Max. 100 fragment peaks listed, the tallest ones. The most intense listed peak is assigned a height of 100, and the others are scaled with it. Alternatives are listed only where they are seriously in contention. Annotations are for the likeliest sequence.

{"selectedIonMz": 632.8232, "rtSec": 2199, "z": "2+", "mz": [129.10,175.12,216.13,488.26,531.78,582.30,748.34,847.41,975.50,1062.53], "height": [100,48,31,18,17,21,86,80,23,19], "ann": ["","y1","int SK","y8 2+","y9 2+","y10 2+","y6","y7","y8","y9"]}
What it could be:
* TTSKVDETVER (85%)
* none of these (15%)
Mass error: +0.9 ppm
Backbone bonds with an ion: 6 of 10
Measured neutral mass: 1263.632 Da
Residues the ladder does not order: D6-E10

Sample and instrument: The biological source of the sample is Arabidopsis thaliana. Flower buds lysed in Tris/NaCl/Triton buffer; anti-GFP (or anti-HA control) magnetic microbead IP on MACS columns; on-bead elution, trypsin digestion; nanoLC-MS/MS on EASY-nLC 1000 with Q Exactive Plus. Proteolytic enzyme: trypsin.